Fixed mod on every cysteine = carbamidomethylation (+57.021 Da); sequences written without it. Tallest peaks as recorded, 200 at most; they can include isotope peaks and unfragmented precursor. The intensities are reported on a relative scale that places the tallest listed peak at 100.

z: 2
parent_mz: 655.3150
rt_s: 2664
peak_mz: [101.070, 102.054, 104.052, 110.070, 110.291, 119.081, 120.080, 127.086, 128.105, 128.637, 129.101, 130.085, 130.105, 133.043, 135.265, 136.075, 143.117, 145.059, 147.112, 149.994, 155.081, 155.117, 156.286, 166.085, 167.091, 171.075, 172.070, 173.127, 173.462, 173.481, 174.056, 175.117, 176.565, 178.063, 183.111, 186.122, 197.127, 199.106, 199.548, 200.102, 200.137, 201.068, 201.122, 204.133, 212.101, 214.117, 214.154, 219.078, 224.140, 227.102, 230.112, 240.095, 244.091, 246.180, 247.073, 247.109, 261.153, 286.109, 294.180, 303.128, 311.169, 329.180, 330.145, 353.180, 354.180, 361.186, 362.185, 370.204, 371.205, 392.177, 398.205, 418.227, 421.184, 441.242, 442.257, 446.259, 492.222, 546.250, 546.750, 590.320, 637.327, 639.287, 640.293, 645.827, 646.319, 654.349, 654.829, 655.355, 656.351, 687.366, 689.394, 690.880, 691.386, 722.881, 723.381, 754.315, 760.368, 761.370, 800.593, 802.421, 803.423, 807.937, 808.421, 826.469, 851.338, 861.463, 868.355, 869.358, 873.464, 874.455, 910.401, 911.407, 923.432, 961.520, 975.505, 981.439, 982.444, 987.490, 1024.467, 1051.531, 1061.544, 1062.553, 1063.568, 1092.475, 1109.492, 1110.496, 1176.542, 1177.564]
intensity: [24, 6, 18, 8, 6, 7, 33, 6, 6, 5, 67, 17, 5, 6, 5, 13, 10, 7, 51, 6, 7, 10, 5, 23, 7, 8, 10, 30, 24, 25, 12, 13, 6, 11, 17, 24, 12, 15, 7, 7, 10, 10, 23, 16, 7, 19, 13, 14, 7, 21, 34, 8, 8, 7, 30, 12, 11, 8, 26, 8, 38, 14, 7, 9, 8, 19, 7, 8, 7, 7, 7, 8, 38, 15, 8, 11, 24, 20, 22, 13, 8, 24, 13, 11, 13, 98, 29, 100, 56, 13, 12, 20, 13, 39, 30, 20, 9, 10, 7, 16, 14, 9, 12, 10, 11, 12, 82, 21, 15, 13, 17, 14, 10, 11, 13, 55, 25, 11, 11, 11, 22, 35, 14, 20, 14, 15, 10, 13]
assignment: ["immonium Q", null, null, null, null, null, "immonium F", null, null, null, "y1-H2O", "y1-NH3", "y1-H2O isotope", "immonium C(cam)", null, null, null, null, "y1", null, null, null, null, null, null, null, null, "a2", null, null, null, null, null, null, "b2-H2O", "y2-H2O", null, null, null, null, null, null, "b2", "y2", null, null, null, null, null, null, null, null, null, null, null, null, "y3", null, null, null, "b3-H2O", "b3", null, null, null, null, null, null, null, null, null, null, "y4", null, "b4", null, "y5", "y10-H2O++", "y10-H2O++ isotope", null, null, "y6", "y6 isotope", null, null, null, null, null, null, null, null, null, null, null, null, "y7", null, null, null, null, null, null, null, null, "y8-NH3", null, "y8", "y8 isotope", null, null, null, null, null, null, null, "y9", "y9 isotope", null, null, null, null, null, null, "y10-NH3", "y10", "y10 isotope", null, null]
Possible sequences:
* VTQINDFACGGK: 0.99
Formula: C55H88N16O19S | Calculated mass: 1308.6132 Da | Intensity explained: 35% | Cleavages seen: 10 of 11 | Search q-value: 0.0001 | Taxon: Labeo rohita | Measured neutral mass: 1308.615 Da | Residues the ladder does not order: V1-T2
Likely interfering peptide: MDSTANEIEAVK, charge 2, m/z 654.31; its peaks: 246.180 = y2, 247.073 = b2, 446.259 = y4, 802.421 = y7, 873.464 = y8, 1061.544 = y10

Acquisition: Sample from Labeo rohita. Proteolytic enzyme: trypsin. The peptide ions were fragmented by HCD; the mass spectrometer was Orbitrap Fusion.